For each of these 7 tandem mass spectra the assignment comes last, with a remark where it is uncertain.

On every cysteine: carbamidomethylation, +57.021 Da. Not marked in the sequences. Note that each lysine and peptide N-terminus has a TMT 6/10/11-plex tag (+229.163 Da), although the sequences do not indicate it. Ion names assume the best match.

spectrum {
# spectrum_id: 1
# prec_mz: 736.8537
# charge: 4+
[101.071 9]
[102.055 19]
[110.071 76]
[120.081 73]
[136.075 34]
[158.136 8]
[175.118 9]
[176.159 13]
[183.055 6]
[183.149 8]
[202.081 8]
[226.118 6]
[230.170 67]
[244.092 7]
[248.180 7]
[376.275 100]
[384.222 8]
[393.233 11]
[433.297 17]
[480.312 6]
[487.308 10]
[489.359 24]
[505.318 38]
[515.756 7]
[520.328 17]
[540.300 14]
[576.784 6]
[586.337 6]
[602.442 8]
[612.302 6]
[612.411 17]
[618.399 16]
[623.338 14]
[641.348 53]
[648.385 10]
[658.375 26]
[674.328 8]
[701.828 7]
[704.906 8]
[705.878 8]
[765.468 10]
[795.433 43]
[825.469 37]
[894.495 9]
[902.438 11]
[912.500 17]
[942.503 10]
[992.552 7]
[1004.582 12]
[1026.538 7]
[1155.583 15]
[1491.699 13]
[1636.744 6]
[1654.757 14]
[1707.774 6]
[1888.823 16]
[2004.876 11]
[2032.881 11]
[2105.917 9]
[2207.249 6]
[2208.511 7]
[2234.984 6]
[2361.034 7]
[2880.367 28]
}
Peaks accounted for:
| m/z | ion |
|---|---|
| 102.055 | imm E |
| 120.081 | imm F |
| 136.075 | imm Y |
| 202.081 | internal SN |
| 230.170 | tag ion |
| 244.092 | internal NE |
| 376.275 | y1 |
| 393.233 | b1 |
| 487.308 | y2-H2O |
| 505.318 | y2 |
| 540.300 | b2 |
| 618.399 | y3 |
| 623.338 | b3-H2O |
| 641.348 | b3 |
| 765.468 | y4 |
| 825.469 | b5 |
| 894.495 | b6-H2O |
| 912.500 | b6 |
| 992.552 | y7-CH4SO |
| 1026.538 | b7 |
| 1155.583 | b8 |
| 1491.699 | y12-CH4SO |
| 1654.757 | y13-CH4SO |
| 1888.823 | b15 |
| 2004.876 | a17 |
| 2032.881 | b17 |
Hits:
* YFTLASNEAYAAFGDGSM[+15.9949]FIEK with a potassium ion in place of a proton (+37.956 Da) (unlocalised) - high

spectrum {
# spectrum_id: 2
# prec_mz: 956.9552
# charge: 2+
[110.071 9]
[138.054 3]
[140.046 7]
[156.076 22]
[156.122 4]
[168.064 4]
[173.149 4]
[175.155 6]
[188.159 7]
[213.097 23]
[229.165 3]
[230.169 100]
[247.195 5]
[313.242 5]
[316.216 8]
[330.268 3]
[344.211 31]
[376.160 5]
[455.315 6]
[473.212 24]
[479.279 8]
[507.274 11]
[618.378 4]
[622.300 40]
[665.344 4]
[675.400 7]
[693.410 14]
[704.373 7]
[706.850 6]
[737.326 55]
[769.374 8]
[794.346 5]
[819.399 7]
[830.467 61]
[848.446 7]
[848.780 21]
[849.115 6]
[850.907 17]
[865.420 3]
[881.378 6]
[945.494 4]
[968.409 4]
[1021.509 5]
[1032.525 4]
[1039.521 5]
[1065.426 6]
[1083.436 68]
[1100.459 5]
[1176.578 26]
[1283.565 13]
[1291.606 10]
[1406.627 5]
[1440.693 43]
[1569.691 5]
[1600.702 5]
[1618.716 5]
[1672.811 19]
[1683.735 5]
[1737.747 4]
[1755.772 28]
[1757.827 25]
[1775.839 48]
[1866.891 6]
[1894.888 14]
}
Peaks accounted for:
| m/z | ion |
|---|---|
| 110.071 | imm H |
| 156.076 | y1 |
| 213.097 | y2 |
| 230.169 | tag ion |
| 316.216 | a1 |
| 344.211 | b1 |
| 376.160 | y3 |
| 455.315 | internal KP |
| 473.212 | y4 |
| 479.279 | a2 |
| 507.274 | b2 |
| 618.378 | internal KPY |
| 622.300 | b3 |
| 675.400 | internal KPYG |
| 737.326 | b4 |
| 769.374 | b10^2 |
| 794.346 | b5 |
| 830.467 | y5 |
| 850.907 | b11^2 |
| 881.378 | b6 |
| 945.494 | y6 |
| 968.409 | b7 |
| 1032.525 | y7 |
| 1065.426 | b8-H2O |
| 1083.436 | b8 |
| 1176.578 | y9 |
| 1291.606 | y10 |
| 1406.627 | y11 |
| 1440.693 | b9 |
| 1569.691 | y12 |
| 1757.827 | b12 |
Hits:
* NYDDGSSDKPYGH - very high
Intensity explained: 69%

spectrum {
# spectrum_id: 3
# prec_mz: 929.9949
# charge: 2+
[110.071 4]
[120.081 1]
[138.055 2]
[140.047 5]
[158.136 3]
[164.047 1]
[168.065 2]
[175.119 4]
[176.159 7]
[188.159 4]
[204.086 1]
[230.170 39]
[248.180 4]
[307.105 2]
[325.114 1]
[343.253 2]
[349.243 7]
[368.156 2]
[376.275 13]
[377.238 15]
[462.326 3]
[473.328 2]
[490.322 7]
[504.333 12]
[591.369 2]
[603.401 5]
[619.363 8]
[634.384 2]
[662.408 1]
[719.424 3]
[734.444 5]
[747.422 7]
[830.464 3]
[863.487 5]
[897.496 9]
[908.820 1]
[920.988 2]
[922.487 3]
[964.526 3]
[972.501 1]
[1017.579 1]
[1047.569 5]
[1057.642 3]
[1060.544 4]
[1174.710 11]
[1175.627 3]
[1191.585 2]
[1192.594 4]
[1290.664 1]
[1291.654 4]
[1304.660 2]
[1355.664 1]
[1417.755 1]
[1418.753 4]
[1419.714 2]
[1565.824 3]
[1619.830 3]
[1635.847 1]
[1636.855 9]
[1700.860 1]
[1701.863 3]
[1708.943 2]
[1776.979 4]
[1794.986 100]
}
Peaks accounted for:
| m/z | ion |
|---|---|
| 120.081 | imm F |
| 230.170 | tag ion |
| 349.243 | a1 |
| 376.275 | y1 |
| 377.238 | b1 |
| 462.326 | a2 |
| 490.322 | b2 |
| 504.333 | y2 |
| 591.369 | a3 |
| 603.401 | y3 |
| 619.363 | b3 |
| 719.424 | a4 |
| 734.444 | y4 |
| 747.422 | b4 |
| 830.464 | b5-CH4SO |
| 863.487 | y5 |
| 897.496 | parent-CH4SO^2 |
| 920.988 | parent-NH3^2 |
| 964.526 | y6 |
| 1047.569 | y7-CH4SO |
| 1060.544 | b7-CH4SO |
| 1175.627 | y8-CH4SO |
| 1191.585 | b8-CH4SO |
| 1192.594 | b8-CH4SO 13C |
| 1290.664 | b9-CH4SO |
| 1304.660 | y9-CH4SO |
| 1417.755 | y10-CH4SO |
| 1418.753 | y10-CH4SO 13C |
Hits:
* FLEQM[+15.9949]TEMVQK with an M+1 precursor - very high
Intensity explained: 47%

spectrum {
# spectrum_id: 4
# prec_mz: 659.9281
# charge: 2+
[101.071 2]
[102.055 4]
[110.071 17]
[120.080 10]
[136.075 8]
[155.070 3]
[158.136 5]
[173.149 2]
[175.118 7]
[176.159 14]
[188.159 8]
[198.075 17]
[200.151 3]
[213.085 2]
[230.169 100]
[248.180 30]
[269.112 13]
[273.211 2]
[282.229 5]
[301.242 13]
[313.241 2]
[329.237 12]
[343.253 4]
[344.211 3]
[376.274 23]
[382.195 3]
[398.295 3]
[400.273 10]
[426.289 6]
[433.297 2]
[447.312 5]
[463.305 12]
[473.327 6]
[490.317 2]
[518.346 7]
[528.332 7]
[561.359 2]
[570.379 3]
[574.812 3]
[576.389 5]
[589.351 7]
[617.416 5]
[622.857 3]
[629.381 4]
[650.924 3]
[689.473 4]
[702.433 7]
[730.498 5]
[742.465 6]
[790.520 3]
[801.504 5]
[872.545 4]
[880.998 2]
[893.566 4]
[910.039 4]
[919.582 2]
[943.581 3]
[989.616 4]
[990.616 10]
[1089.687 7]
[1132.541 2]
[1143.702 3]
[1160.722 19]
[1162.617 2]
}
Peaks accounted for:
| m/z | ion |
|---|---|
| 101.071 | imm Q |
| 230.169 | tag ion |
| 301.242 | a1 |
| 329.237 | b1 |
| 376.274 | y1 |
| 400.273 | b2 |
| 463.305 | y2 |
| 528.332 | b3 |
| 576.389 | y3 |
| 629.381 | b4 |
| 689.473 | y4 |
| 742.465 | b5 |
| 790.520 | y5 |
| 989.616 | y7 |
| 990.616 | y7 13C |
Hits:
* VAQTLLSK with an M+1 precursor - very high
Intensity explained: 43%
Looks chimeric with: PVYIVAAK/2 at m/z 659.93, with b2 426.289, y2 447.312, y3 518.346, b3 589.351, y4 617.416, b4 702.433, y5 730.498, b5 801.504, b6 872.545, y6 893.566, b7 943.581

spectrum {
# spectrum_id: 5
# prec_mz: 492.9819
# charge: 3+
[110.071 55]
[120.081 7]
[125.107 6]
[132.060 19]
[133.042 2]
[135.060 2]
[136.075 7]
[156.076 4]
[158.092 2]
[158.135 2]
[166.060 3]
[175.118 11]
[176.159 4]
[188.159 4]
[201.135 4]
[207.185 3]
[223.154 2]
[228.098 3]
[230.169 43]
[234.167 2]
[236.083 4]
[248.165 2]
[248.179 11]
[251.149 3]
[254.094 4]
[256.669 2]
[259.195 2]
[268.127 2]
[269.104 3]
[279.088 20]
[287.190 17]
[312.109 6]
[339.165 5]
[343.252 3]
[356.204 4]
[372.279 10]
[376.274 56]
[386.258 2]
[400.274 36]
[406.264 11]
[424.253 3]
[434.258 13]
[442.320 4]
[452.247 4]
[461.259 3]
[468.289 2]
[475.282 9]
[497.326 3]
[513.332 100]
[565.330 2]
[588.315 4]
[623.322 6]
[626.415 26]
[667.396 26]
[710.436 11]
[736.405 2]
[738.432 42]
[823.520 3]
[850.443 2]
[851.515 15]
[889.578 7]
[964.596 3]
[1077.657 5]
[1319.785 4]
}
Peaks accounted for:
| m/z | ion |
|---|---|
| 110.071 | imm H |
| 223.154 | internal LH-CO |
| 230.169 | tag ion |
| 251.149 | internal LH |
| 259.195 | a1 |
| 268.127 | internal PP[+15.9949]G |
| 287.190 | b1 |
| 339.165 | internal PP[+15.9949]GA |
| 372.279 | a2 |
| 376.274 | y1 |
| 400.274 | b2 |
| 452.247 | internal PP[+15.9949]GAI |
| 497.326 | b3 |
| 513.332 | y2 |
| 565.330 | internal PP[+15.9949]GAIL |
| 626.415 | y3 |
| 667.396 | b5 |
| 710.436 | a6 |
| 738.432 | b6 |
| 823.520 | a7 |
| 851.515 | b7 |
| 964.596 | b8 |
| 1077.657 | y8 |
Hits:
* GLPP[+15.9949]GAILHK - moderate

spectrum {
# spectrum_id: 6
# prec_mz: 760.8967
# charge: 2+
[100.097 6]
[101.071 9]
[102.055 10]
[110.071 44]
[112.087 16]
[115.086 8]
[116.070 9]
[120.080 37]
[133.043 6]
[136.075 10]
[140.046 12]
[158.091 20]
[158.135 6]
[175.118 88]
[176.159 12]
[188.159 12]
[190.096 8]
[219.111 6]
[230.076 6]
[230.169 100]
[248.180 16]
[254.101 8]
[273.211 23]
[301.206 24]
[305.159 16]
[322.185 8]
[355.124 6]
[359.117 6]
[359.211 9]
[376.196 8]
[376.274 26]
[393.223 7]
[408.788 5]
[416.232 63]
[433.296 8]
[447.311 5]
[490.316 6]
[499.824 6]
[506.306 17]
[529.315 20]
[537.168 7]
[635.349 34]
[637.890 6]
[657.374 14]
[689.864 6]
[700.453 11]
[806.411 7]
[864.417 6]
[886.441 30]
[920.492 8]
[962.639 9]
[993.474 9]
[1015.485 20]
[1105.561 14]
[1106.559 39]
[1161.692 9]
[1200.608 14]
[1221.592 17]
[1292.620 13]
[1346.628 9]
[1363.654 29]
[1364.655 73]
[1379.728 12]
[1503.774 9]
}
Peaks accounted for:
| m/z | ion |
|---|---|
| 101.071 | imm Q |
| 102.055 | imm E |
| 112.087 | imm R-NH3 |
| 120.080 | imm F |
| 158.091 | y1-NH3 |
| 175.118 | y1 |
| 219.111 | internal AF |
| 230.076 | internal ND |
| 230.169 | tag ion |
| 273.211 | a1 |
| 301.206 | b1 |
| 305.159 | y2-NH3 |
| 322.185 | y2 |
| 359.117 | internal NDE |
| 376.196 | y3-NH3 |
| 393.223 | y3 |
| 416.232 | b2 |
| 506.306 | y4 |
| 529.315 | b3 |
| 635.349 | y5 |
| 657.374 | b4 |
| 864.417 | y7 |
| 886.441 | b6 |
| 1015.485 | b7 |
| 1105.561 | y9 |
Hits:
* ADLQNDEIAFR - very high
Intensity explained: 54%

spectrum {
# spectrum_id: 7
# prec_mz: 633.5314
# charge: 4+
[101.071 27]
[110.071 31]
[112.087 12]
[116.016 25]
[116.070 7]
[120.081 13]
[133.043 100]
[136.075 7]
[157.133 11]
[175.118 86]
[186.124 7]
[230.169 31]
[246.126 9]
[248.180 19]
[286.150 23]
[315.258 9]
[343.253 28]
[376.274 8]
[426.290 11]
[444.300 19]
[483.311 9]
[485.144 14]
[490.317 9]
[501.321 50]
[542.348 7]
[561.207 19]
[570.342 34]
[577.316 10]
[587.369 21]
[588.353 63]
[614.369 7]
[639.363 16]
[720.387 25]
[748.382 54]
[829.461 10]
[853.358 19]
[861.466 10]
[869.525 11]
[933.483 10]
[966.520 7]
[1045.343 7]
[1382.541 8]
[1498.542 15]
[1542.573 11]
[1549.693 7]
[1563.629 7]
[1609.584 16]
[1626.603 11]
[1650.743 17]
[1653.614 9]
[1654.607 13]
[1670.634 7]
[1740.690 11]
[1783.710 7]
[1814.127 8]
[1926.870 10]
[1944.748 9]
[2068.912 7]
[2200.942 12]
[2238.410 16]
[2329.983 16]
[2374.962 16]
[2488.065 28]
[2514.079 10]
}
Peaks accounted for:
| m/z | ion |
|---|---|
| 101.071 | imm Q |
| 112.087 | imm R-NH3 |
| 120.081 | imm F |
| 133.043 | imm C(cam) |
| 136.075 | imm Y |
| 175.118 | y1 |
| 230.169 | tag ion |
| 315.258 | a1 |
| 343.253 | b1 |
| 426.290 | b2-H2O |
| 444.300 | b2 |
| 483.311 | b3-H2O |
| 501.321 | b3 |
| 570.342 | b4-H2O |
| 588.353 | b4 |
| 720.387 | a5 |
| 748.382 | b5 |
| 861.466 | b6 |
| 1382.541 | y11 |
| 1542.573 | y12 |
| 1653.614 | y13-NH3 |
| 1654.607 | y13-NH3 13C |
| 1670.634 | y13 |
| 1783.710 | y14 |
Hits:
* LTGSCLQCLYNTAGFNCER + a potassium ion in place of a proton (+37.956 Da) (site open) - high

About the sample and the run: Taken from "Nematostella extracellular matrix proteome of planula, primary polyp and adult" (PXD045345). Sample: Nematostella vectensis. The protease here was trypsin. What were the spectra measured on? Q Exactive.